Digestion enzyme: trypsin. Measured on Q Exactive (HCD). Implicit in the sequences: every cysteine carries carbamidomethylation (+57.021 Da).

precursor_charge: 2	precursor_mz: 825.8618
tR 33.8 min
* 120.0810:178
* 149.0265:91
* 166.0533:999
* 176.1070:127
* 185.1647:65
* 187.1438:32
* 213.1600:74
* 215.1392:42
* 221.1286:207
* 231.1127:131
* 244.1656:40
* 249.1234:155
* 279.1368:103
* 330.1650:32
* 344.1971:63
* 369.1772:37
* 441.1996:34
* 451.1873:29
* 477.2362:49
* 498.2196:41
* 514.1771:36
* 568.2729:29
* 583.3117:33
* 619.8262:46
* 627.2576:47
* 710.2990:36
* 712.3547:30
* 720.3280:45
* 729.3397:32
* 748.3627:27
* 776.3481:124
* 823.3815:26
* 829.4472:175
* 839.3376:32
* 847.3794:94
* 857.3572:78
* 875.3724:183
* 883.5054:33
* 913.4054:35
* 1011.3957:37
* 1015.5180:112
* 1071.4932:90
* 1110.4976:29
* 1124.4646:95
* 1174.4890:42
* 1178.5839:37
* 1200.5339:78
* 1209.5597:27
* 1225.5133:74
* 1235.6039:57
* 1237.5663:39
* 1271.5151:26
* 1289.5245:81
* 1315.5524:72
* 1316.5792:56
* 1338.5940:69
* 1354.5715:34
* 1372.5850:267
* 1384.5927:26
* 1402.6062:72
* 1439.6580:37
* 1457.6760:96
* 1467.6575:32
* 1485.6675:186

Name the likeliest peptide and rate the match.
FTLDCTHPVEDGIM[+15.9949]
Match probability: 99%
Other candidates: none

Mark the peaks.
166.0533	y1
279.1368	y2
451.1873	y4
776.3481	y7
913.4054	y8
1174.4890	y10
1289.5245	y11
1402.6062	y12
249.1234	b2
477.2362	b4
875.3724	b7
1071.4932	b9
1200.5339	b10
1315.5524	b11
1372.5850	b12
1485.6675	b13
215.1392	y2-CH4SO
712.3547	y7-CH4SO
1225.5133	y11-CH4SO
1271.5151	y11-H2O
1338.5940	y12-CH4SO
1384.5927	y12-H2O
231.1127	b2-H2O
344.1971	b3-H2O
857.3572	b7-H2O
1354.5715	b12-H2O
1467.6575	b13-H2O
221.1286	a2
847.3794	a7
1457.6760	a13
330.1650	TLD internal
441.1996	PVED internal
498.2196	PVEDG internal
120.0810	imm(F)

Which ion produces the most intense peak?
Peak at m/z 166.0533, assigned y1: the last residue (M), charge 1+.

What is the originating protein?
Large ribosomal subunit protein eL22 (Rpl22, P67984), residues 21 to 34.